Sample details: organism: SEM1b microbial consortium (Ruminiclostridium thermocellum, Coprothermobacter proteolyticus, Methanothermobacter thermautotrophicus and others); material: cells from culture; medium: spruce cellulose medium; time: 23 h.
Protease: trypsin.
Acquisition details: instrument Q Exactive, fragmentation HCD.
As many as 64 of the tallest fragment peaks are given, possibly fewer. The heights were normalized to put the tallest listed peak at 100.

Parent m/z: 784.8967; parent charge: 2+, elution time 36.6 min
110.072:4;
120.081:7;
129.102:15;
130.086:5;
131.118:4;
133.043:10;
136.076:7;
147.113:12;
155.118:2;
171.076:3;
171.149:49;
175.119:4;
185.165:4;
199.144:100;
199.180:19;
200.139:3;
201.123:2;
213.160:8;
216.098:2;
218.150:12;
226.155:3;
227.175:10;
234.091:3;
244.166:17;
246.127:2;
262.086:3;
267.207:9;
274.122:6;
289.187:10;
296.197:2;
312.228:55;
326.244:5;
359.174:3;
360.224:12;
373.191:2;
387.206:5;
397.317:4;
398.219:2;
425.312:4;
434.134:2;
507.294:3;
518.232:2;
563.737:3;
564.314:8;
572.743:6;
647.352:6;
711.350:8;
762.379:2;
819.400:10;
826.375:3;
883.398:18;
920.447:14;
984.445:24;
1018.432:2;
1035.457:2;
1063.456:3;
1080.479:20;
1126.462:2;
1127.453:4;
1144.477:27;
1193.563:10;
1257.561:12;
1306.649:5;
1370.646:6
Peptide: VVLLC[Carbamidomethyl]TGDM[Oxidation]GFAAAK
Reliability: very strong
Elemental formula: C68H113N17O21S2 | Theoretical neutral mass: 1567.7738 Da | Precursor mass error: +3.2 ppm | Explained intensity: 89% | Cleavages seen: 13 of 14 | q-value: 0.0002 | Protein's organism: Coprothermobacter proteolyticus | Precursor neutral mass: 1567.779 Da | Residues whose order the peaks leave open: none
Peak assignments:
y1	147.113
y2	218.150
y3	289.187
y4	360.224
y5	507.294
y6	564.314
y7	711.350
y8	826.375
y9	883.398
y10	984.445
y11	1144.477
y11++	572.743
y12	1257.561
y13	1370.646
b2	199.144
b3	312.228
b4	425.312
y1-H2O	129.102
y1-NH3	130.086
y2-H2O	200.139
y2-NH3	201.123
y7-CH4SO	647.352
y8-CH4SO	762.379
y9-CH4SO	819.400
y10-CH4SO	920.447
y11-CH4SO	1080.479
y11-H2O	1126.462
y11-NH3	1127.453
y11-H2O++	563.737
y12-CH4SO	1193.563
y13-CH4SO	1306.649
a2	171.149
a4	397.317
internal VL-CO	185.165
internal LL-CO	199.180
internal VL	213.160
internal LL	227.175
internal C[Carbamidomethyl]T-CO	234.091
internal LC[Carbamidomethyl]-CO	246.127
internal C[Carbamidomethyl]T	262.086
internal LC[Carbamidomethyl]	274.122
internal VLL	326.244
internal LLC[Carbamidomethyl]	387.206
internal C[Carbamidomethyl]TGD	434.134
imm F	120.081
imm C(cam)	133.043